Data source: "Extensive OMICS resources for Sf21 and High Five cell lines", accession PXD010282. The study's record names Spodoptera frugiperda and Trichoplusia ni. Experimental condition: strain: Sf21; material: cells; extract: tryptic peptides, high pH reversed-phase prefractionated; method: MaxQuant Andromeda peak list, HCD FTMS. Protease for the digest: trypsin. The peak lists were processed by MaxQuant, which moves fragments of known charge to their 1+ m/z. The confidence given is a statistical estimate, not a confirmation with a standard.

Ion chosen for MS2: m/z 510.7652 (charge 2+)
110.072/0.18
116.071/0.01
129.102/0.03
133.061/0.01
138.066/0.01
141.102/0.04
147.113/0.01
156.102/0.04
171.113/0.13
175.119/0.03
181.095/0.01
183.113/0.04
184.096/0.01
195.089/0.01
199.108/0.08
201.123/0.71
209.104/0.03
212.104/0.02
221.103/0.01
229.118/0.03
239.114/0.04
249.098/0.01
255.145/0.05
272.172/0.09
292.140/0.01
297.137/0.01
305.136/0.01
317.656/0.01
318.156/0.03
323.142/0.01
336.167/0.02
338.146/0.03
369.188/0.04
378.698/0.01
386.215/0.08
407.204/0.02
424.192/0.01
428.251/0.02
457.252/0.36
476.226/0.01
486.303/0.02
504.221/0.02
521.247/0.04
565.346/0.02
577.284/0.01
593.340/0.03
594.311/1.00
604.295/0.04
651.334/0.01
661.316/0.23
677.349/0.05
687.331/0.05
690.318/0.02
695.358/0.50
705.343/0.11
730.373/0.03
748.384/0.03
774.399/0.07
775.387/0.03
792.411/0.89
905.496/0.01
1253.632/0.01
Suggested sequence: DIPTHANPR
Match probability: 99%
Runners-up: none
Formula: C43H69N15O14
Matched intensity: 82%
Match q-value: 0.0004
Observed mass: 1019.516 Da
Order taken from the database: none
Ion assignments: imm. H = 110.072; internal PT-CO = 171.113; y1 = 175.119; internal PT-H2O = 181.095; internal PT = 199.108; a2 = 201.123; internal HA = 209.104; internal NP = 212.104; internal TH-H2O = 221.103; b2 = 229.118; internal TH = 239.114; y2-NH3 = 255.145; y2 = 272.172; internal PTH-H2O = 318.156; internal PTH = 336.167; y3-NH3 = 369.188; y3 = 386.215; internal PTHA = 407.204; internal THAN = 424.192; y4 = 457.252; internal PTHAN = 521.247; y5-NH3 = 577.284; y5 = 594.311; y6-H2O = 677.349; y6 = 695.358; y7-H2O = 774.399; y7-NH3 = 775.387; y7 = 792.411; y8 = 905.496